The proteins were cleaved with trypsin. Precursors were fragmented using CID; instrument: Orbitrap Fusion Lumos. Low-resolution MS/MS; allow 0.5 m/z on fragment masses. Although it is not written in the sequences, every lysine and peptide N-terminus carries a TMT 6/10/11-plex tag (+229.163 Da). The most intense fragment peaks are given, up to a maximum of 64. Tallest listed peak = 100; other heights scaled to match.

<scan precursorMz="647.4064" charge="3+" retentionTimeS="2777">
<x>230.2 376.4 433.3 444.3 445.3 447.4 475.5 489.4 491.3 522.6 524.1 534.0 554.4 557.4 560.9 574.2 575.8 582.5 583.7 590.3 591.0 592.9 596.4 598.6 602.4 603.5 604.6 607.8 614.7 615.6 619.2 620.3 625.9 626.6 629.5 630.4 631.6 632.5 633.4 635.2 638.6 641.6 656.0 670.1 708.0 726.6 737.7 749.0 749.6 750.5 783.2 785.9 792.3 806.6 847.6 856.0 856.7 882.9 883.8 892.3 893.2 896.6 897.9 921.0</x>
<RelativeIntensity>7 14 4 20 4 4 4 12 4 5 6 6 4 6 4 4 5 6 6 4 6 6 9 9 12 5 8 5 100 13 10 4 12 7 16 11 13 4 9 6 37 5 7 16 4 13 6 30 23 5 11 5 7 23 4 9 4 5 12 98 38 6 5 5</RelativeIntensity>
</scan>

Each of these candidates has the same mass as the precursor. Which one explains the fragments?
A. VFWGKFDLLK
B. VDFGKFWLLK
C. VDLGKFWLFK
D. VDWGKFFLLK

VDWGKFFLLK, listed as D.

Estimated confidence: 0.99
Peak assignments:
749.0 → y8^2
806.6 → y9^2
749.6 → y4
444.3 → b2
670.1 → b7^2
376.4 → y1
726.6 → b8^2
489.4 → y2
602.4 → y3 or a3
783.2 → b9^2
596.4 → b6^2
656.0 → y7^2
896.6 → y5
750.5 → y4 13C
445.3 → b2 13C